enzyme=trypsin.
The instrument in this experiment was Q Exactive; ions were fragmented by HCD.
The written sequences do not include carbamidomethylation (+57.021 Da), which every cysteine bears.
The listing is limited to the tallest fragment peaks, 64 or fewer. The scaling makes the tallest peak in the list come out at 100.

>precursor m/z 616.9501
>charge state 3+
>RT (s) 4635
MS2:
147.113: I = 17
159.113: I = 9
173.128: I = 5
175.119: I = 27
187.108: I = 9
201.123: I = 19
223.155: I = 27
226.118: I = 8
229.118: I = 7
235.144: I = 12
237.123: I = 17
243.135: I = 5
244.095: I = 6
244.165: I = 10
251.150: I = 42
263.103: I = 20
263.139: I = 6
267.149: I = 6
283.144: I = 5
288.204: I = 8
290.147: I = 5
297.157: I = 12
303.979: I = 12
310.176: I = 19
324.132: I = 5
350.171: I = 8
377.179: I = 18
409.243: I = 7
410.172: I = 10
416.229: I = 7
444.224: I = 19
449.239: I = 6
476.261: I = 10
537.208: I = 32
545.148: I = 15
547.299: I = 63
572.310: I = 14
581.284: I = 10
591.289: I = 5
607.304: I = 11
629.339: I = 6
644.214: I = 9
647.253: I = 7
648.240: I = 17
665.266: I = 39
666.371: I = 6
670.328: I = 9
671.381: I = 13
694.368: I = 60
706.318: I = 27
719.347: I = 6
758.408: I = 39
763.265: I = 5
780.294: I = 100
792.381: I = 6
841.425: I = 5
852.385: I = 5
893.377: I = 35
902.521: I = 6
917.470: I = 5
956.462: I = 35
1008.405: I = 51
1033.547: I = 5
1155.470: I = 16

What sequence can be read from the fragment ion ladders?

The precursor sits at m/z 616.9501 with charge 3+, so the neutral mass is 1847.828 Da.

y series, reading in from the C-terminus, initial value water plus a proton (19.018):
y1 175.119: +156.101 = R
y2 290.147: +115.028 = D
y3 377.179: +87.032 = S
y4 537.208: +160.029 = C(+57.02)
y5 665.266: +128.058 = Q
y6 780.294: +115.028 = D
y7 893.377: +113.083 = L/I
y8 1008.405: +115.028 = D
y9 1155.470: +147.065 = F
Spacing between the final y ion and MH+: 693.37 = residues not identified by this step

Reading from the N-terminal end, the b series starts at a proton (1.007):
b2 251.150: +250.143 = tentatively H + L/I, order unknown
b? 476.261: +225.111 = tentatively P + Q, order unknown
b? 547.299: +71.038 = A
b? 694.368: +147.069 = F
b? 956.462: +262.094 = tentatively D + F, or M + M, order unknown

Sequence with mass gaps: <gap 250.143><gap 225.111>AFFDLDQCSDR. L stands for leucine or isoleucine, which have the same mass.

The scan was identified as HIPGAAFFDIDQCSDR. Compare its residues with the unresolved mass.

HI weighs 250.143, for the gap of 250.143.
PGA weighs 225.111, for the gap of 225.111.
The whole peptide comes to 1847.826 Da, against 1847.828 measured.

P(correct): 0.99
Fragment assignments: 175.119 = y1, 201.123 = internal-DI-CO, 223.155 = a2, 226.118 = internal-PGA, 229.118 = internal-DI, 244.095 = internal-DQ, 251.150 = b2, 263.103 = internal-FD, 290.147 = y2, 297.157 = internal-PGAA, 324.132 = y5-H2O(2+), 377.179 = y3, 410.172 = internal-FFD, 444.224 = internal-PGAAF, 476.261 = b5, 537.208 = y4, 547.299 = b6, 591.289 = internal-PGAAFF, 647.253 = y5-H2O, 648.240 = y5-NH3, 665.266 = y5, 666.371 = a7, 694.368 = b7, 763.265 = y6-NH3, 780.294 = y6, 893.377 = y7, 956.462 = b9, 1008.405 = y8, 1155.470 = y9